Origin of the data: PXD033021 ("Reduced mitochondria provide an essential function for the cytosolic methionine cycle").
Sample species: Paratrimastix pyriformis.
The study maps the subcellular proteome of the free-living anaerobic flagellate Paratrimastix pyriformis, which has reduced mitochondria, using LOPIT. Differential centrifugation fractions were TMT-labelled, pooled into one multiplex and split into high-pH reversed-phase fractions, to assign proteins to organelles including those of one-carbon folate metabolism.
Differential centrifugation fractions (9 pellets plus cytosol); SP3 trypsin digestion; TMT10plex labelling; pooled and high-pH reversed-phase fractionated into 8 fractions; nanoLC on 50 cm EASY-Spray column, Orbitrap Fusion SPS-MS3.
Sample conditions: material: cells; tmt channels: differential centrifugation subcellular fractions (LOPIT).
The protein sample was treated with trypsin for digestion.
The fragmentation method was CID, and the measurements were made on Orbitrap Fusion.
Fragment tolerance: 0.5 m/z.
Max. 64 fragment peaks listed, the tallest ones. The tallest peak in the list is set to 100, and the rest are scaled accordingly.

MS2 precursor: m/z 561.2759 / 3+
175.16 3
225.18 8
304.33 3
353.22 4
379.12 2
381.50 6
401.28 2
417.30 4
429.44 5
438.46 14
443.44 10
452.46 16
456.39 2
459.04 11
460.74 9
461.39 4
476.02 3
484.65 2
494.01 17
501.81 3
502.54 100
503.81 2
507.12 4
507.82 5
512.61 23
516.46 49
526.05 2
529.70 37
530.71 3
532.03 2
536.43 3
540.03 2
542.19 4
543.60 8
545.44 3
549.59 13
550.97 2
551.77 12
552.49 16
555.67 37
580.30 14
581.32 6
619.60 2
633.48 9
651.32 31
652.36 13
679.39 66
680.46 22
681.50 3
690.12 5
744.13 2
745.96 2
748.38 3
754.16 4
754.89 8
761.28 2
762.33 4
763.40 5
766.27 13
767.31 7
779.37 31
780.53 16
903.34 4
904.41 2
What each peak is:
y1	175.16
y3	417.30
y4	580.30
y5	651.32
y6	779.37
y7²⁺	459.04
y8²⁺	502.54
b2	401.28
b4	679.39
b5	766.27
b6	903.34
b6²⁺	452.46
b7²⁺	516.46
b8²⁺	551.77
b9²⁺	633.48
y6-NH3	762.33
b5-H2O	748.38
y4+i	581.32
y5+i	652.36
b4+i	680.46
b5+i	767.31
y6+i	780.53
b6+i	904.41
Assignment: [TMT6plex]-GNYDSHQAYIER
Posterior probability: 0.99
Mods: a TMT 6/10/11-plex tag on the N-terminus; Calculated mass: 1680.8059 Da; Precursor mass error: -0.0 ppm; Backbone bonds with an ion: 8 of 11; Protein match: Plant auxin-responsive GH3 (PAPYR_1798, A0ABQ8UVT7); Residues: 85-96; Neutral mass: 1680.806 Da; Residues whose order the peaks leave open: G1-N2, Y3-D4, I10-E11